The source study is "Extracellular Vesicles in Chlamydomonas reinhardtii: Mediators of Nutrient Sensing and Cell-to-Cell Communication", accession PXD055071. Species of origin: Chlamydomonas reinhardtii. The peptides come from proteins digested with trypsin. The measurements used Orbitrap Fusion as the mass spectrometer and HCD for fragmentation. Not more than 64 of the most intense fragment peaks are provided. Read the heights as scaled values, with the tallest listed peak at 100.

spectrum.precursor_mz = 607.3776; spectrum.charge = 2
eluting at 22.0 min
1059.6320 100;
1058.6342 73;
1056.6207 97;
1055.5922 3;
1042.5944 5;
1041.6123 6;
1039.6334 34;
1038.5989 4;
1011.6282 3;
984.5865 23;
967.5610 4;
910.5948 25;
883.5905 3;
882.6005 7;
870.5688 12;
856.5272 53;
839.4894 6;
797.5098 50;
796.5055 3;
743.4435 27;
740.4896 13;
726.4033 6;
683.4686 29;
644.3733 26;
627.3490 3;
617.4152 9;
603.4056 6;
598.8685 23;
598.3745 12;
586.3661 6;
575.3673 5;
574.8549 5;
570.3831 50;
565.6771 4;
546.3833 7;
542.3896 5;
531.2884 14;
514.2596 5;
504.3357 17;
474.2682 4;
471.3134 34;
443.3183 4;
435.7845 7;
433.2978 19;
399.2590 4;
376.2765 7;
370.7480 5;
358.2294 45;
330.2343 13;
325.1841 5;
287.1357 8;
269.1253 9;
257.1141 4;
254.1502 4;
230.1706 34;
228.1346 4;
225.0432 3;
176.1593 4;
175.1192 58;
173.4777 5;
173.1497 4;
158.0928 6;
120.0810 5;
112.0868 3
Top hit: [TMT6plex]-QLVIGGLER, probability 99%
Elemental formula: C51[13C]4H97N14[15N]O15; Mass error: +1.1 ppm; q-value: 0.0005; Protein: Lysine--tRNA ligase (CHLRE_03g160500v5, A8J7C8); Protein's organism: Chlamydomonas reinhardtii
What each peak is: {"immonium R-17": 112.0868, "y1-17": 158.0928, "y1": 175.1192, "int(IGG)": 228.1346, "cleaved tag": 230.1706, "y2-17": 287.1357, "a1": 330.2343, "b1": 358.2294, "a2": 443.3183, "b2": 471.3134, "y4": 474.2682, "y5-17": 514.2596, "y5": 531.2884, "a3": 542.3896, "b3": 570.3831, "parent-18^2": 598.3745, "parent-17^2": 598.8685, "y6-17": 627.3490, "y6": 644.3733, "b4": 683.4686, "b5": 740.4896, "y7": 743.4435, "b6": 797.5098, "y8": 856.5272, "a7": 882.6005, "b7": 910.5948, "b8": 1039.6334}